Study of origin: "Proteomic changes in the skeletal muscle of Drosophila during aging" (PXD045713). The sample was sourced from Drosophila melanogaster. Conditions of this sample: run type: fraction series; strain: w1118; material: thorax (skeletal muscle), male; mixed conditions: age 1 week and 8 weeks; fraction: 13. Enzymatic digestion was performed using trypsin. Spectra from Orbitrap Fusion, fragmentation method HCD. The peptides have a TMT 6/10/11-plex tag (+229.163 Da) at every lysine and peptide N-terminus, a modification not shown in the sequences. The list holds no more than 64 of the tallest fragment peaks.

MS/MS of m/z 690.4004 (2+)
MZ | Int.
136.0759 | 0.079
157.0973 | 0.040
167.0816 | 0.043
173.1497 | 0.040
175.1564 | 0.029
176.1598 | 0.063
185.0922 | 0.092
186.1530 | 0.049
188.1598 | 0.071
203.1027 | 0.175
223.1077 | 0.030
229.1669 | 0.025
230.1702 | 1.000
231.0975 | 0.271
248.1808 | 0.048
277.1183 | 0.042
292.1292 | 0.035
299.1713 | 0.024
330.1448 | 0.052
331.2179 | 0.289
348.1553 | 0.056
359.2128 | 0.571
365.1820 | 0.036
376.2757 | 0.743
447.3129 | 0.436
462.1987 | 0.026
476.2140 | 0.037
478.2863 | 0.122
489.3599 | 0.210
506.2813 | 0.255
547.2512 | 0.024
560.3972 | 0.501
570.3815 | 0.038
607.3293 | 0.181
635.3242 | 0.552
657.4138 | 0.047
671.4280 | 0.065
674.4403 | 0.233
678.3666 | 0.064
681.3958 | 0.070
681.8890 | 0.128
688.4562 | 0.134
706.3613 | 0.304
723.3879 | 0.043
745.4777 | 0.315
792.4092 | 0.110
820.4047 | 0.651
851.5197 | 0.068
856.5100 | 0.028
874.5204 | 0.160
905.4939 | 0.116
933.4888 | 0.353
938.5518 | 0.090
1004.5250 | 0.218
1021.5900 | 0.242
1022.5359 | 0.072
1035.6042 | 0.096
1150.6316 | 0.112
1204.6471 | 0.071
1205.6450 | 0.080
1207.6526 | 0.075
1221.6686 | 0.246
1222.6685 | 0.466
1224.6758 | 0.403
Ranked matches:
1) EFEANLAK | 99%
PTMs: only the fixed ones | Elemental formula: C57[13C]8H104N12[15N]2O18 | Calculated mass: 1378.7862 Da | Precursor mass error: +0.0 ppm | Cleavages seen: 7 of 7 | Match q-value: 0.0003 | Measured neutral mass: 1378.786 Da | Residues the ladder does not order: none
Peak identities: 230.17 (whole tag) | 277.12 (int FE) | 299.17 (int ANL) | 330.14 (int FEA-H2O) | 331.22 (a1) | 348.16 (int FEA) | 359.21 (b1) | 376.28 (y1) | 447.31 (y2) | 462.20 (int FEAN) | 478.29 (a2) | 506.28 (b2) | 560.40 (y3) | 607.33 (a3) | 635.32 (b3) | 657.41 (y4-NH3) | 674.44 (y4) | 678.37 (a4) | 681.40 (precursor-H2O++) | 681.89 (precursor-NH3++) | 706.36 (b4) | 745.48 (y5) | 792.41 (a5) | 820.40 (b5) | 856.51 (y6-H2O) | 874.52 (y6) | 905.49 (a6) | 933.49 (b6) | 1004.53 (b7) | 1021.59 (y7)